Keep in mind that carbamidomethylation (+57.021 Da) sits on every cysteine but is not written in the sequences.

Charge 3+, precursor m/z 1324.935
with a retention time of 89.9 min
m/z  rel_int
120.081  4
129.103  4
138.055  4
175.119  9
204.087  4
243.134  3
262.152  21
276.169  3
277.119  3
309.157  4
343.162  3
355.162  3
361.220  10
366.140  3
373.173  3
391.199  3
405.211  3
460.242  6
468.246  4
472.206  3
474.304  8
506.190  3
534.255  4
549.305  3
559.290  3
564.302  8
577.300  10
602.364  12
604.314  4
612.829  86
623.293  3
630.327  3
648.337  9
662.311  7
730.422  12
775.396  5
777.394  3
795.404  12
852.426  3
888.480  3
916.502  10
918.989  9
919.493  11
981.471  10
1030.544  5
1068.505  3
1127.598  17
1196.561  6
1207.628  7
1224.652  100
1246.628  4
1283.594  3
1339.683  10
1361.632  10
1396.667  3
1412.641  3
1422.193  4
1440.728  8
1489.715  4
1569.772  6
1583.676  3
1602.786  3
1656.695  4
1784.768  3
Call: KFDSVAFGESQSEDEQFENDLETDPPNWQQLVSR as its M+1 isotope
Posterior probability: 0.90
Next best: none
Modifications: none | Formula: C172H251N45O64 | Calculated mass: 3970.7769 Da | Backbone bonds with an ion: 26 of 33 | Organism: Homo sapiens | Residues the ladder does not order: K1-F2, S4-V5, D14-E15, F17-L21
Interpreted peaks:
ion	m/z
F immonium	120.081
y1	175.119
int LE	243.134
y2	262.152
b2	276.169
int FE	277.119
int PPN	309.157
int NDL	343.162
y3	361.220
int DSVA	373.173
b3	391.199
int ENDL	472.206
y4	474.304
int FEND	506.190
a5	549.305
b5-H2O	559.290
y9^2	564.302
b5	577.300
y5	602.364
y10-NH3^2	604.314
y10^2	612.829
int PPNWQ	623.293
b6-H2O	630.327
b6	648.337
y6	730.422
b7-H2O	777.394
b7	795.404
b8	852.426
y7	916.502
b9	981.471
y8	1030.544
b10	1068.505
y9	1127.598
b11	1196.561
y10-NH3	1207.628
y10	1224.652
b12	1283.594
y11	1339.683
b13	1412.641
y12	1440.728
y13	1569.772
b15	1656.695
b16	1784.768

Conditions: Sample organism: Homo sapiens. Conditions of this sample: material: kidney tissue; method: LC-MS/MS, Q Exactive HF. Protease: trypsin. Fragment ions were generated by HCD.